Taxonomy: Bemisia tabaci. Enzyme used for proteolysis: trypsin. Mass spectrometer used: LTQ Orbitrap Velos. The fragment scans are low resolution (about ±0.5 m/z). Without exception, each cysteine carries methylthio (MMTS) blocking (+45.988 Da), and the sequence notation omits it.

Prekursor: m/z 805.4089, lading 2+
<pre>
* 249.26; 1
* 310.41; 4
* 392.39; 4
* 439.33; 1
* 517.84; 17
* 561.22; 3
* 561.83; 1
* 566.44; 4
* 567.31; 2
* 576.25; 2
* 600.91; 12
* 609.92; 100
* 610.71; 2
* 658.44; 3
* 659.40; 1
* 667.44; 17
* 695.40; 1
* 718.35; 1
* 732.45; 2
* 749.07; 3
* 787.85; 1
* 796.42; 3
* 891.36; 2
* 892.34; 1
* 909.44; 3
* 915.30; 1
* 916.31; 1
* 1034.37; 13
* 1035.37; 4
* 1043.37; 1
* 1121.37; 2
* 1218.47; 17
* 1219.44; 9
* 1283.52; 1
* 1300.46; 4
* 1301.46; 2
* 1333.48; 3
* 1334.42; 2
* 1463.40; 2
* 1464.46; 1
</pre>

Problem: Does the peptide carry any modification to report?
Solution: No, nothing to report.

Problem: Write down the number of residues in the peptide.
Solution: Residues: 13.

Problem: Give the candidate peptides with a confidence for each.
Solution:
1. LYDPSPEIQKEYK | 0.99

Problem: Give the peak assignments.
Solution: 517.84 y8++ | 561.22 y9++ | 600.91 y10-H2O++ | 609.92 y10++ | 658.44 y11-H2O++ | 667.44 y11++ | 749.07 y12++ | 796.42 prec-H2O++ | 915.30 b8 | 1034.37 y8 | 1035.37 y8 iso1 | 1043.37 b9 | 1218.47 y10 | 1219.44 y10 iso1 | 1300.46 b11 | 1301.46 b11 iso1 | 1333.48 y11 | 1334.42 y11 iso1

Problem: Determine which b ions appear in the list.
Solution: b8, b9 and b11.

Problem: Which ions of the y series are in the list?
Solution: y8, y9, y10, y11 and y12.

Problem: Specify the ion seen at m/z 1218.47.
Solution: m/z: 1218.47 | Ion: y10 | Description: the last 10 residues (PSPEIQKEYK), charge 1+

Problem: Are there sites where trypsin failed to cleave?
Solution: Missed cleavage count: 1; located after K10.